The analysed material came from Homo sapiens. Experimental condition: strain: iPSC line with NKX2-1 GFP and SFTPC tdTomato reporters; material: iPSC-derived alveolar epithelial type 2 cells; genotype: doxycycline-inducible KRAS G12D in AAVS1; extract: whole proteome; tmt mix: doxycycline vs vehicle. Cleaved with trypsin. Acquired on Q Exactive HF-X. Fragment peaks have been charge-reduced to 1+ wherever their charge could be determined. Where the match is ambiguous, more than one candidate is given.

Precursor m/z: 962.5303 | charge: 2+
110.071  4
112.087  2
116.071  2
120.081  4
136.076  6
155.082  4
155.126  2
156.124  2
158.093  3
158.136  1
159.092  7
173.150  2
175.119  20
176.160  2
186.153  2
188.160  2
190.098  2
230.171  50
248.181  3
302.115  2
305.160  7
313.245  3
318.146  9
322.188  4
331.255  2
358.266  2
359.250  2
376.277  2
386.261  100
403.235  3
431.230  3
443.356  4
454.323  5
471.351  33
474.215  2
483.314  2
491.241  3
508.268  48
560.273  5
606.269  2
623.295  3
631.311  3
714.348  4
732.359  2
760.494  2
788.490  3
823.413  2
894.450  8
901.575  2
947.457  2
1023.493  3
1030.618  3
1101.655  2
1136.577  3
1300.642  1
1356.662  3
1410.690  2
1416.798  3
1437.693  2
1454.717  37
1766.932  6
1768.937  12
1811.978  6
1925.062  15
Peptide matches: {"LK(+229.16)PGYLEATVDWFR": "almost certain, 99%"}
Modifications: a TMT 6/10/11-plex tag on K2
Molecular formula: C89[13C]4H139N20[15N]O23
Error: +0.2 ppm
Bonds covered: 10 of 13
Measured neutral mass: 1923.046 Da
Peak annotations:
- y1, 175.119
- y2, 322.188
- y3, 508.268
- y4, 623.295
- y6, 823.413
- y7, 894.450
- y8, 1023.493
- y9, 1136.577
- y11, 1356.662
- b2, 471.351
- b5, 788.490
- b6, 901.575
- b7, 1030.618
- b8, 1101.655
- b11, 1416.798
- y1-17, 158.093
- y2-17, 305.160
- y3-17, 491.241
- y4-17, 606.269
- y9-17^2, 560.273
- b2-17, 454.323
- a2, 443.356
- a5, 760.494
- int PGY, 318.146
- int PGYL, 431.230
- int PGYLEA, 631.311
- Imm-R-17, 112.087
- Imm-F, 120.081
- Imm-Y, 136.076
- Imm-W, 159.092
- tag ion, 230.171